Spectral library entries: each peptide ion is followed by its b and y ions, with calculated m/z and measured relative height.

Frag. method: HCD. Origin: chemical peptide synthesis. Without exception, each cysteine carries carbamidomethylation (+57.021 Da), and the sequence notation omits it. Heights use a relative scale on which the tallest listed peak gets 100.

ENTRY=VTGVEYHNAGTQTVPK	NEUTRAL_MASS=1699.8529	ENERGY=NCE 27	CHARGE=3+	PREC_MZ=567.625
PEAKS
(147.113 1) [y(1)]
(201.123 25) [b(2)]
(244.166 27) [y(2)]
(258.145 2) [b(3)]
(343.234 2) [y(3)]
(357.213 2) [b(4)]
(444.282 1) [y(4)]
(526.778 4) [y(10)²⁺]
(608.309 8) [y(11)²⁺]
(672.831 12) [y(12)²⁺]
(722.365 6) [y(13)²⁺]
(730.409 4) [y(7)]
(750.876 100) [y(14)²⁺]
(801.400 58) [y(15)²⁺]
(915.489 5) [y(9)]
(1052.548 3) [y(10)]
(1257.586 6) [b(12)]
(1358.634 4) [b(13)]
//

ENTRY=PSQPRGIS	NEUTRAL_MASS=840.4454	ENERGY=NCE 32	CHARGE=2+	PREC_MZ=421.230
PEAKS
(106.050 6) [y(1)]
(185.092 9) [b(2)]
(312.167 2) [b(6)²⁺]
(313.151 2) [b(3)]
(368.709 2) [b(7)²⁺]
(432.257 3) [y(4)]
(529.309 51) [y(5)]
(623.326 3) [b(6)]
(657.368 28) [y(6)]
(736.410 2) [b(7)]
(744.400 100) [y(7)]
//

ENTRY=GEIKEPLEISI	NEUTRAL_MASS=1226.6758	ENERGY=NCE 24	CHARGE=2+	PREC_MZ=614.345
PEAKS
(132.102 11) [y(1)]
(187.071 6) [b(2)]
(219.134 100) [y(2)]
(300.155 4) [b(3)]
(332.218 15) [y(3)]
(384.219 1) [b(7)²⁺]
(428.250 3) [b(4)]
(448.740 20) [b(8)²⁺]
(461.261 3) [y(4)]
(505.282 24) [b(9)²⁺]
(521.313 3) [y(9)²⁺]
(548.798 42) [b(10)²⁺]
(557.293 10) [b(5)]
(654.346 1) [b(6)]
(671.397 6) [y(6)]
(767.430 12) [b(7)]
(800.440 4) [y(7)]
(896.472 96) [b(8)]
(928.535 8) [y(8)]
(1009.556 92) [b(9)]
(1041.619 6) [y(9)]
(1096.589 12) [b(10)]
//

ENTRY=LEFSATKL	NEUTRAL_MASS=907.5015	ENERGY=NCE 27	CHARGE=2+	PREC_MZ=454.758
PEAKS
(132.102 3) [y(1)]
(243.134 59) [b(2)]
(260.197 10) [y(2)]
(333.695 7) [y(6)²⁺]
(361.245 7) [y(3)]
(390.202 3) [b(3)]
(432.282 9) [y(4)]
(519.314 25) [y(5)]
(666.382 100) [y(6)]
(777.414 6) [b(7)]
(795.425 26) [y(7)]
//

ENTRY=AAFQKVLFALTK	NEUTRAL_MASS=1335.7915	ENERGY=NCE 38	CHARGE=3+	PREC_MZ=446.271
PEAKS
(143.081 42) [b(2)]
(147.113 41) [y(1)]
(248.160 100) [y(2)]
(290.150 8) [b(3)]
(361.245 39) [y(3)]
(418.208 10) [b(4)]
(432.282 54) [y(4)]
(460.302 4) [y(8)²⁺]
(579.350 51) [y(5)]
(597.866 2) [y(10)²⁺]
(645.372 19) [b(6)]
(692.434 40) [y(6)]
(758.456 4) [b(7)]
(791.503 29) [y(7)]
(905.524 3) [b(8)]
(919.598 21) [y(8)]
(1047.656 2) [y(9)]
//

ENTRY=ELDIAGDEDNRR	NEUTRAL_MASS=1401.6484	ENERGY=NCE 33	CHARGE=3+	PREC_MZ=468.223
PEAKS
(175.119 6) [y(1)]
(223.135 16) [y(3)²⁺]
(243.134 2) [b(2)]
(280.649 4) [y(4)²⁺]
(345.170 26) [y(5)²⁺]
(358.161 1) [b(3)]
(402.683 3) [y(6)²⁺]
(431.194 35) [y(7)²⁺]
(445.263 4) [y(3)]
(466.713 100) [y(8)²⁺]
(523.255 31) [y(9)²⁺]
(580.768 42) [y(10)²⁺]
(637.310 3) [y(11)²⁺]
//

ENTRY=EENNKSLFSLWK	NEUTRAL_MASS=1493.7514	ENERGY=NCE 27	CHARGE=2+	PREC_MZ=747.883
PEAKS
(147.113 61) [y(1)]
(259.092 12) [b(2)]
(333.192 100) [y(2)]
(373.135 7) [b(3)]
(446.276 18) [y(3)]
(487.178 9) [b(4)]
(504.797 3) [y(8)²⁺]
(525.249 3) [b(9)²⁺]
(533.308 41) [y(4)]
(561.819 8) [y(9)²⁺]
(615.273 7) [b(5)]
(618.840 60) [y(10)²⁺]
(680.377 34) [y(5)]
(683.362 30) [y(11)²⁺]
(702.305 9) [b(6)]
(793.461 24) [y(6)]
(815.389 9) [b(7)]
(880.493 92) [y(7)]
(962.458 13) [b(8)]
(1008.588 23) [y(8)]
(1049.490 8) [b(9)]
(1122.631 12) [y(9)]
(1162.574 28) [b(10)]
(1236.674 12) [y(10)]
//

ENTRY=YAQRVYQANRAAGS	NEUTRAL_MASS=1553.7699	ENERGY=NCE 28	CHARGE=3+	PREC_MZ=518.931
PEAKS
(106.050 8) [y(1)]
(163.071 9) [y(2)]
(235.108 18) [b(2)]
(260.137 4) [b(4)²⁺]
(309.672 4) [b(5)²⁺]
(323.667 1) [y(7)²⁺]
(363.166 1) [b(3)]
(387.696 2) [y(8)²⁺]
(391.203 5) [b(6)²⁺]
(455.233 9) [b(7)²⁺]
(461.247 3) [y(5)]
(469.228 1) [y(9)²⁺]
(490.751 2) [b(8)²⁺]
(519.267 25) [b(4)]
(575.290 16) [y(6)]
(596.813 13) [y(11)²⁺]
(618.336 12) [b(5)]
(625.823 3) [b(10)²⁺]
(646.327 35) [y(7)]
(660.842 100) [y(12)²⁺]
(661.342 67) [b(11)²⁺]
(696.361 86) [y(13)²⁺]
(696.860 76) [b(12)²⁺]
(725.371 23) [b(13)²⁺]
(774.385 14) [y(8)]
(781.399 9) [b(6)]
(909.458 3) [b(7)]
(937.449 4) [y(9)]
//

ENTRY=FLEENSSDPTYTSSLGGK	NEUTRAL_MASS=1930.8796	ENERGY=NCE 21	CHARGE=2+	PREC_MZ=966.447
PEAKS
(147.113 2) [y(1)]
(204.134 5) [y(2)]
(261.156 42) [y(3)]
(374.240 7) [y(4)]
(390.202 15) [b(3)]
(461.272 10) [y(5)]
(519.245 17) [b(4)]
(548.304 17) [y(6)]
(633.288 13) [b(5)]
(649.352 30) [y(7)]
(707.328 2) [y(14)²⁺]
(720.320 14) [b(6)]
(771.850 7) [y(15)²⁺]
(807.352 8) [b(7)]
(812.415 13) [y(8)]
(836.371 35) [y(16)²⁺]
(892.913 3) [y(17)²⁺]
(913.463 4) [y(9)]
(922.379 50) [b(8)]
(1010.515 100) [y(10)]
(1120.479 5) [b(10)]
(1125.542 32) [y(11)]
(1212.574 36) [y(12)]
(1283.543 10) [b(11)]
(1299.606 29) [y(13)]
(1384.590 7) [b(12)]
(1413.649 24) [y(14)]
(1471.622 2) [b(13)]
(1542.692 15) [y(15)]
(1558.654 1) [b(14)]
(1671.734 15) [y(16)]
(1728.760 2) [b(16)]
(1785.781 1) [b(17)]
//

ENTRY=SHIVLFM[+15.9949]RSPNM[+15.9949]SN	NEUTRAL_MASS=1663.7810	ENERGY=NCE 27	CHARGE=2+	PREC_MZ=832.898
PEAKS
(133.061 2) [y(1)]
(225.098 100) [b(2)]
(338.182 100) [b(3)]
(367.128 4) [y(3)]
(437.251 60) [b(4)]
(481.171 2) [y(4)]
(550.335 30) [b(5)]
(578.224 18) [y(5)]
(649.837 7) [b(11)²⁺]
(665.256 10) [y(6)]
(697.403 12) [b(6)]
(723.355 20) [b(12)²⁺]
(766.871 17) [b(13)²⁺]
(789.382 5) [y(13)²⁺]
(821.357 11) [y(7)]
(844.439 6) [b(7)]
(968.392 13) [y(8)]
(1000.540 9) [b(8)]
(1087.572 17) [b(9)]
(1115.461 36) [y(9)]
(1228.545 39) [y(10)]
(1298.667 3) [b(11)]
(1327.613 33) [y(11)]
(1440.697 16) [y(12)]
//